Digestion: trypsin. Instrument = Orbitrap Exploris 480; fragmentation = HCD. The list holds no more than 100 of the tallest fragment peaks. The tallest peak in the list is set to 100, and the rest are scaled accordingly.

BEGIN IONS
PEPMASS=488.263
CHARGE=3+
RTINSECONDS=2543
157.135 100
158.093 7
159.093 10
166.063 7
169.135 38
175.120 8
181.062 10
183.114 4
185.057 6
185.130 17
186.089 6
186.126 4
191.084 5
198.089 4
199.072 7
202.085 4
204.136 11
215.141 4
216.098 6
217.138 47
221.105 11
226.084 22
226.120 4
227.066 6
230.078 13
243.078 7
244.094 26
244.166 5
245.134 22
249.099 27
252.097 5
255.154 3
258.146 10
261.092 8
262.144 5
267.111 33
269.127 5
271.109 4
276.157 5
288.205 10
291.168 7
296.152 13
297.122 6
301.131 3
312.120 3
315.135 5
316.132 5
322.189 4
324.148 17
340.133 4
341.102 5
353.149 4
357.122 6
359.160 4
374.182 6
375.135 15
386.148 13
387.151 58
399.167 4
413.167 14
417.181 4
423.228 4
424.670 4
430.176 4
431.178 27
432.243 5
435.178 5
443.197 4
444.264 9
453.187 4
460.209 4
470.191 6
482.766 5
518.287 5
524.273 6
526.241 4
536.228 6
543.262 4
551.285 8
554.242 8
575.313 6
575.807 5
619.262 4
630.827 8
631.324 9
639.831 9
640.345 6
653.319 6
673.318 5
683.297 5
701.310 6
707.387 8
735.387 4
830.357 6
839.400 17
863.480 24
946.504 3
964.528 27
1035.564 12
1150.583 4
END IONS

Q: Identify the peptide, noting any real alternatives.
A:
  AIENATGVRPYSGK - almost certain

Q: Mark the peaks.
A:
* 157.135 = a2
* 185.130 = b2
* 186.126 = y2-H2O
* 204.136 = y2
* 258.146 = int. TGV
* 291.168 = y3
* 432.243 = y8^2
* 482.766 = y9^2
* 518.287 = y10^2
* 551.285 = y5
* 575.313 = y11^2
* 630.827 = y12-H2O^2
* 631.324 = y12-H2O^2 isotope
* 639.831 = y12^2
* 707.387 = y6
* 863.480 = y8
* 964.528 = y9
* 1035.564 = y10
Likely also present: HWETFEK, 2+, precursor 488.73. Ions: y2 276.157, b2 324.148, y3 423.228, y4 524.273, b4 554.242, y5 653.319, b5 701.310, b6 830.357, y6 839.400